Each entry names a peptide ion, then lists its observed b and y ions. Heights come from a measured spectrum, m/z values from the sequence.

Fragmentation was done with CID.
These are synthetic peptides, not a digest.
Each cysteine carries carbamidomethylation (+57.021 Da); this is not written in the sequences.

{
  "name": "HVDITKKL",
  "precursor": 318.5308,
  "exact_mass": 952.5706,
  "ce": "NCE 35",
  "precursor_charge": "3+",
  "mass": [130.602, 132.102, 237.135, 245.173, 260.197, 301.715, 352.162, 359.229, 388.292, 408.763, 411.745, 465.246, 489.340],
  "relInt": [1, 2, 5, 4, 3, 100, 46, 2, 10, 8, 17, 8, 14],
  "ann": ["y2++", "y1", "b2", "y4++", "y2", "y5++", "b3", "y6++", "y3", "y7++", "b7++", "b4", "y4"]
}

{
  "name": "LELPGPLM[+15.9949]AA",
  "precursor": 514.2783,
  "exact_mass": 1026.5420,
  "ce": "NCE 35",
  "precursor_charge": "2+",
  "mass": [243.134, 308.127, 356.218, 453.271, 575.286, 672.339, 720.429, 867.464, 938.502],
  "relInt": [35, 3, 54, 4, 5, 100, 4, 5, 1],
  "ann": ["b2", "y3", "b3", "b4", "y6", "y7", "b7", "b8", "b9"]
}

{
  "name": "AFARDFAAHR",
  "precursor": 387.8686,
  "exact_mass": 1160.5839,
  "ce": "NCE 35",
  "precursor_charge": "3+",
  "mass": [156.593, 175.119, 192.111, 219.113, 227.630, 301.164, 312.178, 354.677, 383.215, 436.728, 446.251, 454.252, 472.246, 494.243, 545.781, 561.278, 708.346, 779.383],
  "relInt": [2, 6, 5, 6, 2, 17, 8, 2, 9, 3, 1, 8, 100, 2, 15, 12, 4, 3],
  "ann": ["y2++", "y1", "y3++", "b2", "y4++", "y5++", "y2", "b6++", "y3", "y7++", "b4", "y4", "y8++", "b9++", "y9++", "b5", "b6", "b7"]
}

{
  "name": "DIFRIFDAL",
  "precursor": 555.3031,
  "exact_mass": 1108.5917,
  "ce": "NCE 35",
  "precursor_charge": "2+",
  "mass": [203.139, 229.118, 318.166, 323.190, 376.187, 396.724, 441.248, 454.237, 465.234, 489.756, 497.790, 532.288, 578.318, 645.372, 734.420, 792.440, 881.488, 907.467, 978.504],
  "relInt": [22, 13, 16, 1, 4, 4, 9, 21, 28, 100, 7, 65, 8, 37, 9, 79, 55, 67, 97],
  "ann": ["y2", "b2", "y3", "b5++", "b3", "b6++", "y7++", "b7++", "y4", "b8++", "y8++", "b4", "y5", "b5", "y6", "b6", "y7", "b7", "b8"]
}

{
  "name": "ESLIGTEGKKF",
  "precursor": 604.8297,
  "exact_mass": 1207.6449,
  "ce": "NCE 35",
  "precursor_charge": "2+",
  "mass": [217.082, 294.181, 330.166, 383.708, 422.276, 440.250, 443.250, 458.243, 479.298, 496.792, 500.271, 522.290, 540.308, 709.388, 730.362, 766.409, 787.383, 879.493, 915.478, 992.578, 1043.573, 1079.609],
  "relInt": [55, 30, 68, 8, 15, 14, 20, 11, 13, 61, 3, 99, 15, 18, 6, 100, 11, 42, 27, 17, 13, 1],
  "ann": ["b2", "y2", "b3", "y7++", "y3", "y8++", "b4", "b9++", "y4", "y9++", "b5", "b10++", "y10++", "y6", "b7", "y7", "b8", "y8", "b9", "y9", "b10", "y10"]
}

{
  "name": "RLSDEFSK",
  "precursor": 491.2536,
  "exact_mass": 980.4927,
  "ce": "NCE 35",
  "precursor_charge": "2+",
  "mass": [147.113, 234.145, 255.632, 270.192, 357.224, 374.685, 381.213, 413.203, 418.201, 472.251, 510.256, 601.294, 625.283, 712.315, 748.362, 825.399, 835.394],
  "relInt": [7, 19, 3, 1, 2, 1, 27, 3, 4, 100, 49, 48, 2, 2, 42, 4, 38],
  "ann": ["y1", "y2", "y4++", "b2", "b3", "b6++", "y3", "y7++", "b7++", "b4", "y4", "b5", "y5", "y6", "b6", "y7", "b7"]
}